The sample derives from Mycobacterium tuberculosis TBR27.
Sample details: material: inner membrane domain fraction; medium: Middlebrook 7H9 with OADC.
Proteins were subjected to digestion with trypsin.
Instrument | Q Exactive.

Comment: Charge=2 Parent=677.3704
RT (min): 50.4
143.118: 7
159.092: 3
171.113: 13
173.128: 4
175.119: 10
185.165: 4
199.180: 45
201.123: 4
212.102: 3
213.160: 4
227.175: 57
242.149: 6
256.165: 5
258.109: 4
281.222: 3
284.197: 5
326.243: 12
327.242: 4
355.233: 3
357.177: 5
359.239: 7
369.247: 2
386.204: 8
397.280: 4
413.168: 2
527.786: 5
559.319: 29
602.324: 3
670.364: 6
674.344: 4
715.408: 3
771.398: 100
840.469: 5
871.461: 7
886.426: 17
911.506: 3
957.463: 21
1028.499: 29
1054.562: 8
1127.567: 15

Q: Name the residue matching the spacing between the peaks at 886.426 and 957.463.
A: The observed gap, 71.037, agrees with the residue mass of alanine (A), 71.037.

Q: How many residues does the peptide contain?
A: 13 residues in total.

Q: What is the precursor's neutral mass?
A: 1352.726 Da, from (m/z − 1.00728) × 2.

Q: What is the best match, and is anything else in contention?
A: LLVAADPDAELAR (0.99)

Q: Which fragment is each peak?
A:
mz,ion
771.398,y7
227.175,b2
199.180,a2
559.319,y5
1028.499,y10
957.463,y9
886.426,y8
1127.567,y11
171.113,internal VA
326.243,b3
175.119,y1
386.204,y7^2
143.118,internal VA-CO
359.239,y3
242.149,internal VAA
357.177,internal VAAD
284.197,internal LVA
185.165,internal LV-CO
213.160,internal LV
674.344,y6
258.109,internal AAD
397.280,b4
327.242,b3 13C
355.233,internal LVAA
413.168,internal PDAE

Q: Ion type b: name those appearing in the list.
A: b2, b3 and b4.

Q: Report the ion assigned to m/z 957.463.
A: Peak m/z 957.463 -> y9: the last 9 residues (ADPDAELAR), charge 1+.